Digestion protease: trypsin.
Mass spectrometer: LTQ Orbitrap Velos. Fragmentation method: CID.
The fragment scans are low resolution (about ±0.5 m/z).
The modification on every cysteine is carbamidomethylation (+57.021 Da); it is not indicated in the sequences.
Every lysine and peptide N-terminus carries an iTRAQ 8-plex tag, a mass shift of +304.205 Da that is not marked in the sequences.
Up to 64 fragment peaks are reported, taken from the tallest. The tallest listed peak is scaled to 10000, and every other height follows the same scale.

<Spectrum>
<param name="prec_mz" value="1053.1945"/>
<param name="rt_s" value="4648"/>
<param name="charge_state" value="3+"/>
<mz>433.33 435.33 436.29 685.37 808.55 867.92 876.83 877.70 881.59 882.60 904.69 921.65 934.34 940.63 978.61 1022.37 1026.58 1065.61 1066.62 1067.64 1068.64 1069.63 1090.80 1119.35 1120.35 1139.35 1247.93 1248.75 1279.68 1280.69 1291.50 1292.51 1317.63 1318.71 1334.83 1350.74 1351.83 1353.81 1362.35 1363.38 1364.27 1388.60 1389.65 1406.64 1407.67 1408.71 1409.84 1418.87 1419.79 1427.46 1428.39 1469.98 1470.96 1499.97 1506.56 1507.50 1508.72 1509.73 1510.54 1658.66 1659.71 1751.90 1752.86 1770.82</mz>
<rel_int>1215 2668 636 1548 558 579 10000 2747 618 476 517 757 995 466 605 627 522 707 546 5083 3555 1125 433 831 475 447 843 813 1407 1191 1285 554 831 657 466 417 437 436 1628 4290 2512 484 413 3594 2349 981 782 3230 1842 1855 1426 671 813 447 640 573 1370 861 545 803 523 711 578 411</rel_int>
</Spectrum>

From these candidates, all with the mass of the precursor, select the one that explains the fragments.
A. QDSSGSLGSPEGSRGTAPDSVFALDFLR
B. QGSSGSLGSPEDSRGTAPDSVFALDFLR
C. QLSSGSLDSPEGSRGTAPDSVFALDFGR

B
The b and y ion matches total 15 for A, 24 for B and 6 for C.

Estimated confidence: 99%
Peak labels: b1 at 433.33, y3 at 435.33, y3 13C at 436.29, b6 at 808.55, y16^2+ at 876.83, y7 at 881.59, b16^2+ at 904.69, b7 at 921.65, y17^2+ at 934.34, b8 at 978.61, b9 at 1065.61, b9 13C at 1066.62, y9 at 1067.64, y9 13C at 1068.64, y20^2+ at 1090.80, y21^2+ at 1119.35, b21^2+ at 1139.35, y24^2+ or b23^2+ at 1247.93, y11 at 1279.68, y11 13C at 1280.69, y25^2+ or b11 at 1291.50, y26^2+ at 1334.83, y12 at 1350.74, y12 13C at 1351.83, b25^2+ at 1362.35, y27^2+ at 1363.38, b12-18 at 1388.60, b12 at 1406.64, b12 13C at 1407.67, y14 at 1508.72, y14 13C at 1509.73, y16 at 1751.90, y16 13C at 1752.86